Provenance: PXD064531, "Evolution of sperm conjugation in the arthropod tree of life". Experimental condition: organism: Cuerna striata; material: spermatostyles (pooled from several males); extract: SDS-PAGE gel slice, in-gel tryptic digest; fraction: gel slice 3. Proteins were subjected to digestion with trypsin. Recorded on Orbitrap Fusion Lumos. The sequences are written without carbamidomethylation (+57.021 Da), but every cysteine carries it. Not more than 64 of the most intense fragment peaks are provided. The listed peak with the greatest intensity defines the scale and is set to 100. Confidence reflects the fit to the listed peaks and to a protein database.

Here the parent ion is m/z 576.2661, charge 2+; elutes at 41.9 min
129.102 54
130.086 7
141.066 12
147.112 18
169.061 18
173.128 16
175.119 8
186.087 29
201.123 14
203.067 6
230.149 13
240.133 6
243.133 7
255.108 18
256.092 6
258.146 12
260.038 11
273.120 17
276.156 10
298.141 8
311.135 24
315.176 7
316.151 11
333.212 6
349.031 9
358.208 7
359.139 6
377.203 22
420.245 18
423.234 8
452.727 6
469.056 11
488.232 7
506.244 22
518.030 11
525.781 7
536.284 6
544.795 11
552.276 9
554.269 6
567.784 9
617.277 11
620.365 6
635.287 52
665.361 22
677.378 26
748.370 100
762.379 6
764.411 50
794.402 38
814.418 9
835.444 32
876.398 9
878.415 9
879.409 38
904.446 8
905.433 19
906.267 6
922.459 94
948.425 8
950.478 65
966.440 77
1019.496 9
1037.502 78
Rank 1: ANSMLEETEK (99%)
PTMs: none; Calculated monoisotopic mass: 1150.5176 Da; Cleavages seen: 8 of 9; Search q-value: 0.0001; Protein: NADH dehydrogenase [ubiquinone] 1 beta subcomplex subunit 9 (g.20519, A0A1B6FYR4); Location: 60-69; Observed mass: 1150.518 Da
Fragment matches:
* 147.112 = y1
* 276.156 = y2
* 377.203 = y3
* 506.244 = y4
* 635.287 = y5
* 748.370 = y6
* 879.409 = y7
* 966.440 = y8
* 186.087 = b2
* 273.120 = b3
* 129.102 = y1-H2O
* 130.086 = y1-NH3
* 258.146 = y2-H2O
* 488.232 = y4-H2O
* 617.277 = y5-H2O
* 948.425 = y8-H2O
* 169.061 = b2-NH3
* 255.108 = b3-H2O
* 256.092 = b3-NH3
Probably co-isolated: ISDASGSISSVK (2+, m/z 575.80): b2 201.123, b3 316.151, y3 333.212, y4 420.245, y7 677.378, y8 764.411, y9 835.444, y10 950.478, y11 1037.502